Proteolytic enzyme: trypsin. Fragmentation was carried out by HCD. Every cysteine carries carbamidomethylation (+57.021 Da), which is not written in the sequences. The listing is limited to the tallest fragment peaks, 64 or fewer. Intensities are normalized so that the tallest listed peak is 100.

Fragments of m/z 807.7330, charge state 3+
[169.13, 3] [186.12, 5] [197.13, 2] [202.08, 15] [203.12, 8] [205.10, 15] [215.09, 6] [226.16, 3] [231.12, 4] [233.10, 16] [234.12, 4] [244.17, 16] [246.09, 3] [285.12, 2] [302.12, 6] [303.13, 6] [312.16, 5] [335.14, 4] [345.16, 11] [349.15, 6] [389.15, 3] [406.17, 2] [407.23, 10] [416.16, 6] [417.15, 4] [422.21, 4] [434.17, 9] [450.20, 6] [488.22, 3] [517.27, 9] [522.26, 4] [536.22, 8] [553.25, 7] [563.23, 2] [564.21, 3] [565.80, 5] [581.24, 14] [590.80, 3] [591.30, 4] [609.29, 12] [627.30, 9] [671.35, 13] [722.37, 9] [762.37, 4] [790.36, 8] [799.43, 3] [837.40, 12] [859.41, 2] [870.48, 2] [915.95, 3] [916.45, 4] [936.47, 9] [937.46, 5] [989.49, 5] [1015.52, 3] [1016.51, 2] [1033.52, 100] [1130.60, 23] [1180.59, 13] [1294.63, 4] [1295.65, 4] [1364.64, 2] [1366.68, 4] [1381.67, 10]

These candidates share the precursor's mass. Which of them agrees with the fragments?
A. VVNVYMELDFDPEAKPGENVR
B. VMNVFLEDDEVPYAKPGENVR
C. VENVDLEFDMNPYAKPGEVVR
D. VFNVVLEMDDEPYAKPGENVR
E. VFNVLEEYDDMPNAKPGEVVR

B fits best. Matched b and y fragment ions: 4 for A, 13 for B, 0 for C, 7 for D and 0 for E.

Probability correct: 0.99
Peak annotations:
517.27: y4
671.35: y6
799.43: y7
870.48: y8
1033.52: y9
1130.60: y10
565.80: y10++
859.41: y15++
915.95: y16++
989.49: y17++
231.12: b2
345.16: b3
591.30: b5
1015.52: y9-H2O
1016.51: y9-NH3
203.12: a2
916.45: y16++ isotope